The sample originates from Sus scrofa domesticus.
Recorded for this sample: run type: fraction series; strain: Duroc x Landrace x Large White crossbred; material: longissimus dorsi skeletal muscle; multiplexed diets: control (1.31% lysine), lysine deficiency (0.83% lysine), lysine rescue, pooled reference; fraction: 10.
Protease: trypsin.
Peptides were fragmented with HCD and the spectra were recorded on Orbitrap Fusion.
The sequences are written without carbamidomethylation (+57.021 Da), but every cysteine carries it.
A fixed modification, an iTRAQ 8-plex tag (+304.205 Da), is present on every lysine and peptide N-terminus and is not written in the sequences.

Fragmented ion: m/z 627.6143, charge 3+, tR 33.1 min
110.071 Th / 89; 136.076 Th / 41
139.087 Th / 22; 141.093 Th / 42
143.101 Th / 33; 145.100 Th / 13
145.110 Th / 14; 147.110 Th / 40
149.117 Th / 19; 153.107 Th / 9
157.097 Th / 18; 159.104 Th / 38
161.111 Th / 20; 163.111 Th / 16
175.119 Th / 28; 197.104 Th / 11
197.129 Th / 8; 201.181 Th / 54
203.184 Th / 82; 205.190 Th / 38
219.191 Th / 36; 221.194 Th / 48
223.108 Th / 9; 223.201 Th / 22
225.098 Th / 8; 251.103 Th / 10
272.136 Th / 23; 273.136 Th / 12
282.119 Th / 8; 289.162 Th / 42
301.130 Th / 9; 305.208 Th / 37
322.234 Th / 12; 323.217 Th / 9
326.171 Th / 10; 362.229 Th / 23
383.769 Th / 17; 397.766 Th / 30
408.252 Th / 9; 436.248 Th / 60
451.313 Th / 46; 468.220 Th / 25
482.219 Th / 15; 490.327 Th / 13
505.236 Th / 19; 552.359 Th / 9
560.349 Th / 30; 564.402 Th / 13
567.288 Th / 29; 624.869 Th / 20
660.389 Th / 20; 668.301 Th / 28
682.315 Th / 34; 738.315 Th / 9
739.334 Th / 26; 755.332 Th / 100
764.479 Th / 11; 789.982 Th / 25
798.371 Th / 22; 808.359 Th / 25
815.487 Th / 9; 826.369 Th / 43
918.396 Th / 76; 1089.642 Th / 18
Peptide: MMN[Deamidated]GSHYSYSENR, 99%
Calculated monoisotopic mass: 1879.8136 Da; Share of listed intensity explained: 42%; Bonds covered: 11 of 12; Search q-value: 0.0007; Measured neutral mass: 1879.821 Da
Explained peaks: 755.332 y6+ | 110.071 imm. H | 918.396 y7+ | 436.248 b1+ | 826.369 b5+ | 289.162 y2+ | 136.076 imm. Y | 682.315 b3+ | 567.288 b2+ | 175.119 y1+ | 668.301 y5+ | 739.334 b4+ | 808.359 b5-H2O+ | 272.136 y2-NH3+ | 798.371 a5+ | 505.236 y4+ | 482.219 b6++ | 738.315 y6-NH3+ | 408.252 a1+ | 282.119 int(GSH)